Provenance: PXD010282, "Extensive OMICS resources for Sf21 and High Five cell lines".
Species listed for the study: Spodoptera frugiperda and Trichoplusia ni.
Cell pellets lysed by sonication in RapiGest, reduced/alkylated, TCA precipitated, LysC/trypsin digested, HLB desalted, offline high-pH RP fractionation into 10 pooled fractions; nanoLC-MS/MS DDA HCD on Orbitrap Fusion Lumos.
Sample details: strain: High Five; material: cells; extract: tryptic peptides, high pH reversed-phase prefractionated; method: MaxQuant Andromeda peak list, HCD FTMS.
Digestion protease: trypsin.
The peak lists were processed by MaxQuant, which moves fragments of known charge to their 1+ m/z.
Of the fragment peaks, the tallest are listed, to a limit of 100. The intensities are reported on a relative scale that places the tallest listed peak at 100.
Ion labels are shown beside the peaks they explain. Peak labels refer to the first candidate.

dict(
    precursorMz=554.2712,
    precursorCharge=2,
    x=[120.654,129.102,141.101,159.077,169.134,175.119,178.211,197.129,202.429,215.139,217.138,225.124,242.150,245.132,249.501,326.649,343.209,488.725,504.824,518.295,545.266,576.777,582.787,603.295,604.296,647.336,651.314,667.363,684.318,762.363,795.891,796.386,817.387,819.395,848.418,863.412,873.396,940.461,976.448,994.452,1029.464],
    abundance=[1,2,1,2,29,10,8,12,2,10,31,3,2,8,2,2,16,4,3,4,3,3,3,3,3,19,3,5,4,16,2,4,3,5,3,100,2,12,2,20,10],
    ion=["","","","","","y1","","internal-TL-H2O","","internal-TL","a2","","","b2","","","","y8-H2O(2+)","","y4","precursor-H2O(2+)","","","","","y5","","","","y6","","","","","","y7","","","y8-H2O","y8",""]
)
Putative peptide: LMTDETLER
How sure: 99%
Formula: C45H78N12O18S; Calculated mass: 1106.5278 Da; Precursor error: +0.1 ppm; Bonds covered: 6 of 8; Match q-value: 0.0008; Neutral mass: 1106.528 Da; Residues whose order the peaks leave open: T6-E8